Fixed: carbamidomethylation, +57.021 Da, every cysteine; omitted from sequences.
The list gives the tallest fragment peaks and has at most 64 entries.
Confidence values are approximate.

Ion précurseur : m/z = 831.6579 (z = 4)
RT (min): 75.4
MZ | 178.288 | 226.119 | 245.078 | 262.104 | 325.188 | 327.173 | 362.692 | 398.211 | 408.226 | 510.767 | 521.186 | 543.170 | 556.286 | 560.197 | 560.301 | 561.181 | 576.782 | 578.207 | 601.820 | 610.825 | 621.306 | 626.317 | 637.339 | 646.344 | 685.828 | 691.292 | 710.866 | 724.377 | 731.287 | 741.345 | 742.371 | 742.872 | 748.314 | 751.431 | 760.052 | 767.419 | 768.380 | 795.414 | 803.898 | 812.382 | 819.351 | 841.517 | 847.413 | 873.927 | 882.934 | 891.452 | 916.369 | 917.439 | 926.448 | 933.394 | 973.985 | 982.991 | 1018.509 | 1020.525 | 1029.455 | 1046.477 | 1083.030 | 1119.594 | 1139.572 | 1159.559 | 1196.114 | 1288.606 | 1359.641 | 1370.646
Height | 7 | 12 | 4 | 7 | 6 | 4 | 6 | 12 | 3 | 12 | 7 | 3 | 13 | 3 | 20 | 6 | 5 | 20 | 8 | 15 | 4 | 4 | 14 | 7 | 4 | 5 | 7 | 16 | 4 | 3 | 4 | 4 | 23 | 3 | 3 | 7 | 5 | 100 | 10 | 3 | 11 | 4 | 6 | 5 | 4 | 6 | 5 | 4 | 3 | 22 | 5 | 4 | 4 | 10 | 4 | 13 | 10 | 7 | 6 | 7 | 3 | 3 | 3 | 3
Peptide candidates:
* RAAGEAPAAPQVTAEDASASLAELLNAGLGGSDNE (99%)
Modifications: none | Molecular formula: C137H223N41O55 | Explained intensity: 89% | Bonds covered: 25 of 34 | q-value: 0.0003 | Organism: Escherichia coli | Order not fixed by the main ion series: R1-A6, P10-Q11, G31-D33, N34-E35
Peak labels: 795.414 = b9+ | 748.314 = y8+ | 933.394 = y10+ | 578.207 = y6+ | 560.301 = b12++ | 724.377 = b8+ | 610.825 = b13++ | 637.339 = b14-H2O++ | 1046.477 = y11+ | 556.286 = b6+ | 510.767 = b11++ | 398.211 = b9++ | 226.119 = internal-PQ | 819.351 = y9+ | 803.898 = b17++ | 1020.525 = b11+ | 1083.030 = b23++ | 601.820 = b13-H2O++ | 767.419 = a9+ | 1119.594 = b12+ | 262.104 = y2+ | 710.866 = b15++ | 521.186 = y5+ | 646.344 = b14++ | 1159.559 = y12+ | 325.188 = internal-PQV | 847.413 = b18++ | 1139.572 = b24++ | 362.692 = b8++ | 561.181 = y6-NH3+ | 973.985 = b21-H2O++ | 873.927 = b19-H2O++ | 691.292 = y7+ | 916.369 = y10-NH3+ | 768.380 = b16++ | 327.173 = b7++ | 882.934 = b19++ | 1018.509 = b22++ | 1029.455 = y11-NH3+ | 982.991 = b21++ | 917.439 = b20-H2O++ | 626.317 = internal-PQVTAE | 245.078 = y2-NH3+ | 731.287 = y8-NH3+ | 926.448 = b20++ | 560.197 = y6-H2O+ | 1359.641 = y14+ | 1288.606 = y13+ | 1196.114 = b25++

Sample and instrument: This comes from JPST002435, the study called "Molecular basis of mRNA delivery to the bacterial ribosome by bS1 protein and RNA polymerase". Sample species: Escherichia coli. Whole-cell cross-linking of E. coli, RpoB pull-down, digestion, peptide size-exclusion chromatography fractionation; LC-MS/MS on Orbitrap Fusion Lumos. Sample conditions: fraction: peptide SEC fraction 5. Peptides were produced with trypsin as the protease. Fragment spectra were generated by HCD and measured on Orbitrap Fusion Lumos.